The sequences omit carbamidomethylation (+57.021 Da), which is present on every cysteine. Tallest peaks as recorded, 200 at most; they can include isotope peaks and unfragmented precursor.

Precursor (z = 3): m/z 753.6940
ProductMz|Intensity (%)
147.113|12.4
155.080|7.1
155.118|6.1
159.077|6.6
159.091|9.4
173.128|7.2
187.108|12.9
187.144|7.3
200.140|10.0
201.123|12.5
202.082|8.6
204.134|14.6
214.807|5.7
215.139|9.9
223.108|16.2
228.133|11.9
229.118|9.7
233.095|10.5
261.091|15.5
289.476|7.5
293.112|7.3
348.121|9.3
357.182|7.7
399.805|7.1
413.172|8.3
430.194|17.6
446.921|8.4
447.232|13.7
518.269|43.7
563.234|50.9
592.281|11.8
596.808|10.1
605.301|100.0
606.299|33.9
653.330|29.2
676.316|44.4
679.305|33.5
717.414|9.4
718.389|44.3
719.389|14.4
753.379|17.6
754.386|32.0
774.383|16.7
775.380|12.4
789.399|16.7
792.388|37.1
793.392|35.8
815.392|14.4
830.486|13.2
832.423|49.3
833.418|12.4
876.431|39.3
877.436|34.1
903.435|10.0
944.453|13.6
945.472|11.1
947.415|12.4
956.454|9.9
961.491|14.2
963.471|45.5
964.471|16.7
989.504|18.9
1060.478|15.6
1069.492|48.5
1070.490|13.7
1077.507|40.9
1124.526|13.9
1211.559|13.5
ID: PLHDESIYNLNSSLLDEDGK
Probability correct: 99%
Formula: C97H151N25O37 | Share of listed intensity explained: 48% | Precursor neutral mass: 2258.060 Da
Peak labels: y(1) 147.113 | int. SI-CO 173.128 | y(2)-NH3 187.108 | int. NL-CO 200.140 | int. SI 201.123 | int. NS 202.082 | y(2) 204.134 | int. NL 228.133 | int. LD 229.118 | y(4)-H2O 430.194 | y(5) 563.234 | b(5) 592.281 | y(6) 676.316 | b(6) 679.305 | b(7)-H2O 774.383 | b(7)-H2O isotope 775.380 | y(7) 789.399 | b(7) 792.388 | b(7) isotope 793.392 | y(8) 876.431 | y(8) isotope 877.436 | y(17)^2 956.454 | y(9) 963.471 | y(9) isotope 964.471 | y(10)-NH3 1060.478 | b(9) 1069.492 | b(9) isotope 1070.490 | y(10) 1077.507

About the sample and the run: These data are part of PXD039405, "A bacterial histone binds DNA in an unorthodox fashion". The sample: organism: Bdellovibrio bacteriovorus; material: cells; extract: whole cell extract; method: Q Exactive, HCD, 120 min gradient. Protease for the digest: trypsin. The spectra were recorded with HCD fragmentation.